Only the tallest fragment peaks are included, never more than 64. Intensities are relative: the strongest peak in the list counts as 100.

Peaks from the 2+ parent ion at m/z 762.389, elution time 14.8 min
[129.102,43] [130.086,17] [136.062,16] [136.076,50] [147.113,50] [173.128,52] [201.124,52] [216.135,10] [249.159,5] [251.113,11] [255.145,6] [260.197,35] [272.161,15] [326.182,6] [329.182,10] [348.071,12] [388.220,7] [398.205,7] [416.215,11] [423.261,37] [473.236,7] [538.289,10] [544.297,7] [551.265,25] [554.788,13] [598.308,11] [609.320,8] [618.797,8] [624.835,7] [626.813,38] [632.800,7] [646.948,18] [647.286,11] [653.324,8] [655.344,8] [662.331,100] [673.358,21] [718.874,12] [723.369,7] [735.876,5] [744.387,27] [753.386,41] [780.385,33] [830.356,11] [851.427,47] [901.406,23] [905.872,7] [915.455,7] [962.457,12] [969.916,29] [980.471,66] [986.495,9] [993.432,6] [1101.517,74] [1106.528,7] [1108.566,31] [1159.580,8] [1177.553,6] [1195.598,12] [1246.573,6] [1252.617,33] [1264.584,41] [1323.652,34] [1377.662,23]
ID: SLAGSKEAGNADYIK
Match probability: 99%
PTMs: none
Bonds covered: 14 of 14
Protein: Uncharacterized protein (Celly_3159, F0RE21)
Observed mass: 1522.763 Da
Order not shown by the fragments: none
Interpreted peaks: 129.102 y1-H2O, 130.086 y1-NH3, 136.076 Imm-Y, 147.113 y1, 173.128 a2, 201.124 b2, 216.135 int. SK, 260.197 y2, 272.161 b3, 329.182 b4, 388.220 a5, 398.205 b5-H2O, 416.215 b5, 423.261 y3, 538.289 y4, 551.265 b12^2, 554.788 y10^2, 598.308 y11^2, 609.320 y5, 626.813 y12^2, 632.800 b13^2, 653.324 y13-H2O^2, 655.344 b7-H2O, 662.331 y13^2, 673.358 b7, 718.874 y14^2, 723.369 y6, 744.387 b8, 753.386 parent-H2O^2, 780.385 y7, 851.427 y8, 915.455 b10, 962.457 y9-H2O, 980.471 y9, 986.495 b11, 1101.517 b12, 1108.566 y10, 1195.598 y11, 1246.573 b13-H2O, 1252.617 y12, 1264.584 b13, 1323.652 y13, 1377.662 b14

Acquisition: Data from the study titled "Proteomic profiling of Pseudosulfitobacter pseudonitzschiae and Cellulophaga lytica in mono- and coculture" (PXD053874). The study's record names Cellulophaga lytica and Pseudosulfitobacter pseudonitzschiae. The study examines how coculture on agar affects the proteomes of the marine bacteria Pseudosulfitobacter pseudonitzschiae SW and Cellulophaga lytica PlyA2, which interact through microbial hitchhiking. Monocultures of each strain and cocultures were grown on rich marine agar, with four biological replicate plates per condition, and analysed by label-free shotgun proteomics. Conditions of this sample: material: cells from agar colonies; medium: RMAR agar (1.2% agar). The protease here was trypsin. For these measurements the instrument was Orbitrap Exploris 480 and fragmentation was done by HCD.